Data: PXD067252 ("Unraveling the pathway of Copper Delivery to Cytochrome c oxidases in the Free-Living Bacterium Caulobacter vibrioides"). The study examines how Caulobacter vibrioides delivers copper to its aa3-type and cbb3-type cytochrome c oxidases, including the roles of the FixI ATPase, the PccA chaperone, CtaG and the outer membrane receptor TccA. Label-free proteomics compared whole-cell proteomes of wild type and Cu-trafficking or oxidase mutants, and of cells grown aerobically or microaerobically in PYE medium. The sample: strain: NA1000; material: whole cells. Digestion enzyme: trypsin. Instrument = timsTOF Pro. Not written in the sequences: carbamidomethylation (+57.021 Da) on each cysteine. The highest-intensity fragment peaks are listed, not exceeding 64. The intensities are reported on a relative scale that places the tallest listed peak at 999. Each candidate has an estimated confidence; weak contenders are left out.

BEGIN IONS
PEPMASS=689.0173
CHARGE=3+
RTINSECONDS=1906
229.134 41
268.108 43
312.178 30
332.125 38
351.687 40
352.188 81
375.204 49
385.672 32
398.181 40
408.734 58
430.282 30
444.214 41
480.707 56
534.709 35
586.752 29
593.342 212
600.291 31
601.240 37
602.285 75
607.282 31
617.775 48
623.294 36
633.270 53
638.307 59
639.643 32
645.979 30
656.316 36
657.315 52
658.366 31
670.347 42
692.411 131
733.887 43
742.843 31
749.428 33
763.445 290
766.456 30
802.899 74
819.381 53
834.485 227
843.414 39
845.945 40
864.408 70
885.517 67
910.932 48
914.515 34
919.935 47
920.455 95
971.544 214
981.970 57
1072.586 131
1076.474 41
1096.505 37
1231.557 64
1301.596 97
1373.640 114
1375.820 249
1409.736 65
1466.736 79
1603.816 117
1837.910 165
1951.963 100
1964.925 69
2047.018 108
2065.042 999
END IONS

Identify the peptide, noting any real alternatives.
LNFSHGAHETHAAVYAAIR
Conf.: confident, 99%

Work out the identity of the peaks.
430.282 is y4, 593.342 is y5, 692.411 is y6, 763.445 is y7, 834.485 is y8, 971.544 is y9, 1072.586 is y10, 1409.736 is y13, 1466.736 is y14, 733.887 is y14²⁺, 1603.816 is y15, 1837.910 is y17, 1951.963 is y18, 375.204 is b3, 656.316 is b6, 864.408 is b8, 1231.557 is b11, 1373.640 is b13, 910.932 is y17-NH3²⁺, 638.307 is b6-H2O, 1076.474 is b10-H2O, 607.282 is b11-H2O²⁺, 2065.042 is precursor

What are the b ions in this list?
b3, b6, b8, b11 and b13.

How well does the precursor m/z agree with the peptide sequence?
The calculated m/z comes out at 689.0169, for an error of +0.5 ppm.

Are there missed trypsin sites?
None present.